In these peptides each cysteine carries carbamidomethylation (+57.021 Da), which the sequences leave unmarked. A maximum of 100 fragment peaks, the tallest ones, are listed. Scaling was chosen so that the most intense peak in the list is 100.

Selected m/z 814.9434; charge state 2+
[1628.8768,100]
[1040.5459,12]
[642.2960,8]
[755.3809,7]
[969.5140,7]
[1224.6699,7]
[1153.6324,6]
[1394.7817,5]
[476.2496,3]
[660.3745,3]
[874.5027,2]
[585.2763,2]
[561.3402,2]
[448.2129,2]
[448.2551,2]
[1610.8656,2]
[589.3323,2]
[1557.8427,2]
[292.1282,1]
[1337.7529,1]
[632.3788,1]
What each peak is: y4 (448.21); y5 (585.28); y6 (642.30); y7 (755.38); y8 (969.51); y9 (1040.55); y10 (1153.63); y11 (1224.67); y12 (1337.75); y13 (1394.78); y14 (1557.84); b3 (292.13); b5 (476.25); b6 (589.33); b7 (660.37); b8 (874.50); a5 (448.26); a6 (561.34); a7 (632.38); precursor (1628.88)
Best candidate: AYGLALAK[hydroxyisobutyryl]LGHASDR, probability 90%
Modifications: hydroxyisobutyrylation on K8 | Intensity explained: 99% | Cleavages seen: 11 of 14 | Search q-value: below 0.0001 | From protein: Transketolase (Tkt, P40142) | Residues: 320-334 | Residues the ladder does not order: A12-R15

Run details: Origin (species): Mus musculus. For digestion, trypsin was used. The experiment used timsTOF Pro as its mass spectrometer. Where isotope peaks gave a fragment's charge, it was converted to its singly charged m/z.